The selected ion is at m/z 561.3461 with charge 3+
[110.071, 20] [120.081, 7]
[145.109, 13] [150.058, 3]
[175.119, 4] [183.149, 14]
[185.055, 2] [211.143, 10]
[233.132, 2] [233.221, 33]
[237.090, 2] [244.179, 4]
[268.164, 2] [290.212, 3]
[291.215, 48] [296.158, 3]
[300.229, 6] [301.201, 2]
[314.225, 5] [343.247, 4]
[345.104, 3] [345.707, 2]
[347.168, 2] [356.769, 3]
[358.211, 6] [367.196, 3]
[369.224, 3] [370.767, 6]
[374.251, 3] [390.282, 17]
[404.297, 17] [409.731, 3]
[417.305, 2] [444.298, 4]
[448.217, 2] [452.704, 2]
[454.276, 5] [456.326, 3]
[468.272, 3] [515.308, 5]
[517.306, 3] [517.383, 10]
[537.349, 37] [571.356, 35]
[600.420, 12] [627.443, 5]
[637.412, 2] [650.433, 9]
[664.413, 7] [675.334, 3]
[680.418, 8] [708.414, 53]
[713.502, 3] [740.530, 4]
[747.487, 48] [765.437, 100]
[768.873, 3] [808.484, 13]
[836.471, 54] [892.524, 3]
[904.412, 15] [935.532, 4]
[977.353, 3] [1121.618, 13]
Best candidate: [iTRAQ4plex]-VVIDHGAVPIFVK[iTRAQ4plex]
ID confidence: 0.99
Could also be: none found
Modified residues: an iTRAQ 4-plex tag on the N-terminus and an iTRAQ 4-plex tag on K13
Precursor mass error: -0.3 ppm
Share of listed intensity explained: 70%
Bond coverage: 12 of 12
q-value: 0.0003
Peak annotations:
[110.071, 20](imm. H) [120.081, 7](imm. F)
[145.109, 13](intact tag) [150.058, 3](?)
[175.119, 4](?) [183.149, 14](internal PI-CO)
[185.055, 2](?) [211.143, 10](internal PI)
[233.132, 2](?) [233.221, 33](?)
[237.090, 2](?) [244.179, 4](b1)
[268.164, 2](internal AVP) [290.212, 3](?)
[291.215, 48](y1) [296.158, 3](?)
[300.229, 6](?) [301.201, 2](?)
[314.225, 5](?) [343.247, 4](b2)
[345.104, 3](?) [345.707, 2](b5-H2O^2+)
[347.168, 2](?) [356.769, 3](?)
[358.211, 6](internal PIF) [367.196, 3](?)
[369.224, 3](?) [370.767, 6](?)
[374.251, 3](y5^2+) [390.282, 17](y2)
[404.297, 17](?) [409.731, 3](b7-H2O^2+)
[417.305, 2](?) [444.298, 4](?)
[448.217, 2](?) [452.704, 2](?)
[454.276, 5](?) [456.326, 3](b3)
[468.272, 3](b8^2+) [515.308, 5](?)
[517.306, 3](?) [517.383, 10](?)
[537.349, 37](y3) [571.356, 35](b4)
[600.420, 12](?) [627.443, 5](?)
[637.412, 2](?) [650.433, 9](y4)
[664.413, 7](?) [675.334, 3](?)
[680.418, 8](a5) [708.414, 53](b5)
[713.502, 3](?) [740.530, 4](?)
[747.487, 48](y5) [765.437, 100](b6)
[768.873, 3](?) [808.484, 13](?)
[836.471, 54](b7) [892.524, 3](?)
[904.412, 15](?) [935.532, 4](b8)
[977.353, 3](?) [1121.618, 13](?)

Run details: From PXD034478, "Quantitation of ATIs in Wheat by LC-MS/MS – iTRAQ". The study covers Triticum aestivum and Triticum turgidum subsp. durum. Flour extracted with 50% 1-propanol/Tris/DTT (total extractable protein), acetone precipitation, trypsin digestion, iTRAQ 4-plex labelling, high-pH RP fractionation into 12 fractions, nanoLC on PepMap C18 with Q Exactive HF DDA. Sample details: material: wholemeal flour (grain); extract: total extractable protein (50% 1-propanol, Tris-HCl, DTT), tryptic peptides; itraq mix: control cultivar (114, 116) and ATI-silenced line (115, 117). Cleaved with trypsin. The mass spectrometer was Q Exactive HF.